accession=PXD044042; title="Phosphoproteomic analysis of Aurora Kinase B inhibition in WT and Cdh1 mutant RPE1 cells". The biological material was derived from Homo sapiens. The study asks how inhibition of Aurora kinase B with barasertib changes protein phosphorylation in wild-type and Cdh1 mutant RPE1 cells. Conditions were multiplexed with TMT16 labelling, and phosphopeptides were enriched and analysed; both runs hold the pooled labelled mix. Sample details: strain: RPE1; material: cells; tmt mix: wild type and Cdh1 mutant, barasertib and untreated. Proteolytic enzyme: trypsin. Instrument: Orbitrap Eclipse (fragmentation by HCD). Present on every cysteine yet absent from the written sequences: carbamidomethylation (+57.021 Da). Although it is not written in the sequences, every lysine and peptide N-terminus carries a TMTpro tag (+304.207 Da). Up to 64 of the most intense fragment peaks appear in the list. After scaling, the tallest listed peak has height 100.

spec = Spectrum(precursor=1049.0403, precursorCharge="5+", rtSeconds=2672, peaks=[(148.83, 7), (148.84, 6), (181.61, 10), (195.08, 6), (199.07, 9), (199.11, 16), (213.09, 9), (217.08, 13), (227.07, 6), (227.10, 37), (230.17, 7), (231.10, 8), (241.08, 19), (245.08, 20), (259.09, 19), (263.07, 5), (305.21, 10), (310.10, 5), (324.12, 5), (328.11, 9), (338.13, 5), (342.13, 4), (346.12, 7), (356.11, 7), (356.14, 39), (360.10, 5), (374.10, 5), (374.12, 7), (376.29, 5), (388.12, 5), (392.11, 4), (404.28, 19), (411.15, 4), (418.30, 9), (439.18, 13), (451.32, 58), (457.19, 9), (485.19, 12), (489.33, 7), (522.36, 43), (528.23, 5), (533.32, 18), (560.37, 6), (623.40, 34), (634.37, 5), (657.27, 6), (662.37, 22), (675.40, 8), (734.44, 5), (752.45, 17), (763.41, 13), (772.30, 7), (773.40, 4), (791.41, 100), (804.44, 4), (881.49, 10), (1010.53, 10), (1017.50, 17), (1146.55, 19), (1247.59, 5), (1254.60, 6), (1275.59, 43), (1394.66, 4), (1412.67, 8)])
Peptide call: VEEEPEEEPEETAEDTTEDTEQDEDEEM(ox)DVGTDEEEETAK
Estimated probability: 90%
Mods: oxidation on M28 | Elemental formula: C198[13C]14H324N44[15N]4O103S | Precursor mass error: -0.2 ppm | Protein match: Endoplasmin (HSP90B1, P14625) | Location: 755-794 | Taxon: Homo sapiens | Stretches of unproven order: P5-E6, P9-V30, G31-T32, D33-E34
Interpreted peaks: 199.07 int DT-H2O; 199.11 int EP-CO; 213.09 int ET-H2O; 217.08 int DT; 227.07 int ED-H2O; 227.10 int EP; 231.10 int ET; 241.08 int EE-H2O; 245.08 int ED; 259.09 int EE; 263.07 int M(ox)D; 305.21 intact tag; 328.11 int EDT-H2O; 338.13 int EEP-H2O; 346.12 int EDT; 356.11 int EDE-H2O; 356.14 int EEP; 360.10 int DED; 374.10 int EM(ox)D-H2O; 374.12 int EDE; 376.29 a1; 392.11 int EM(ox)D; 404.28 b1; 451.32 y1; 457.19 int PEET; 485.19 int EEEP; 522.36 y2; 528.23 int PEETA; 533.32 b2; 623.40 y3; 634.37 a3; 657.27 int PEETAE; 662.37 b3; 734.44 y4-H2O; 752.45 y4; 763.41 a4; 773.40 b4-H2O; 791.41 b4; 881.49 y5; 1010.53 y6; 1017.50 b6; 1146.55 b7; 1247.59 a8; 1254.60 y8; 1275.59 b8; 1394.66 y10-H2O; 1412.67 y10